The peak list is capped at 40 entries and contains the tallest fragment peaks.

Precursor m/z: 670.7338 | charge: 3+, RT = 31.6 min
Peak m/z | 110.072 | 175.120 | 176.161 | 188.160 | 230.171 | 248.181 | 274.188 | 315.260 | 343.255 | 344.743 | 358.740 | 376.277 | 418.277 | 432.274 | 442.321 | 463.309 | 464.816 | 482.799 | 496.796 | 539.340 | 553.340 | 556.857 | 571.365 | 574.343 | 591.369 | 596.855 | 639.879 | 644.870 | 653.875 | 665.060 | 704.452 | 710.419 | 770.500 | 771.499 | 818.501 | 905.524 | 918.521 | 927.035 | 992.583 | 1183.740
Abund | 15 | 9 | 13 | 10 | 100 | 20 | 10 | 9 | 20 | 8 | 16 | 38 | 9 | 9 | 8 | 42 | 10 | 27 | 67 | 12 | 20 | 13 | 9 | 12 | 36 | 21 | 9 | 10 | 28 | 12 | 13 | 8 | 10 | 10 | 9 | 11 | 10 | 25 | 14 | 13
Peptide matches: {"(tmt)-K(tmt)EFEISNLQSK(tmt)": "99%"}
Modified residues: a TMT 6/10/11-plex tag on the N-terminus, a TMT 6/10/11-plex tag on K1 and a TMT 6/10/11-plex tag on K11 | Chemical formula: C82[13C]12H155N18[15N]3O26 | Calculated mass: 2009.1766 Da | Precursor error: +1.5 ppm | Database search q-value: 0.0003 | Species: Homo sapiens
Identified fragments: 230.171 -> cleaved tag | 358.740 -> b2^2 | 376.277 -> y1 | 432.274 -> b3^2 | 463.309 -> y2 | 496.796 -> b4^2 | 553.340 -> b5^2 | 574.343 -> y3-17 | 591.369 -> y3 | 596.855 -> b6^2 | 644.870 -> b7-18^2 | 653.875 -> b7^2 | 665.060 -> precursor-17^3 | 704.452 -> y4 | 710.419 -> b8^2 | 818.501 -> y5 | 905.524 -> y6 | 992.583 -> b4

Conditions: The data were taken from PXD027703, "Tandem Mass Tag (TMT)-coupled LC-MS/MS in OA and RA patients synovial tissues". The sample is from Homo sapiens. The protease here was trypsin. Precursors were fragmented using HCD; instrument: Q Exactive.